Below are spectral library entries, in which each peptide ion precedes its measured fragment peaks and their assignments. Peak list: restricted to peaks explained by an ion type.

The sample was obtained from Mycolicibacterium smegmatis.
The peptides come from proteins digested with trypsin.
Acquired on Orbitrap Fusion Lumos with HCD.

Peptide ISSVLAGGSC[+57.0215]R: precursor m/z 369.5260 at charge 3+
> 173.128 56 [a2],
> 175.118 14 [y1],
> 201.122 58 [b2],
> 270.144 100 [b3-H2O],
> 335.148 16 [y2],
> 359.228 13 [a4],
> 387.223 12 [b4],
> 422.180 18 [y3],
> 479.201 24 [y4],
> 518.211 5 [y5-H2O],
> 536.222 71 [y5],
> 607.259 32 [y6],
> 720.343 6 [y7]
Posterior probability: 99%

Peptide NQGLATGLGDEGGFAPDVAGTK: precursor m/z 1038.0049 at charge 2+
> 226.082 23 [b2-NH3],
> 243.107 25 [b2],
> 300.129 43 [b3],
> 305.180 18 [y3],
> 376.218 27 [y4],
> 687.364 100 [y7],
> 758.404 23 [y8],
> 1019.517 25 [y11],
> 1148.542 17 [y12],
> 1320.594 24 [y14],
> 1490.700 29 [y16],
> 1591.768 28 [y17]
Posterior probability: 99%

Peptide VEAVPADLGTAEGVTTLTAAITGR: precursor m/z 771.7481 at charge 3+
> 201.122 17 [a2],
> 229.117 44 [b2],
> 232.138 11 [y2],
> 284.123 18 [int PAD],
> 300.154 100 [b3],
> 333.186 28 [y3],
> 371.227 44 [a4],
> 399.222 28 [b4],
> 446.272 17 [y4],
> 517.308 39 [y5],
> 588.344 29 [y6],
> 689.391 63 [y7],
> 802.476 19 [y8],
> 903.525 27 [y9],
> 948.998 13 [y20-H2O++],
> 1004.567 53 [y10],
> 1160.654 28 [y12]
Posterior probability: 99%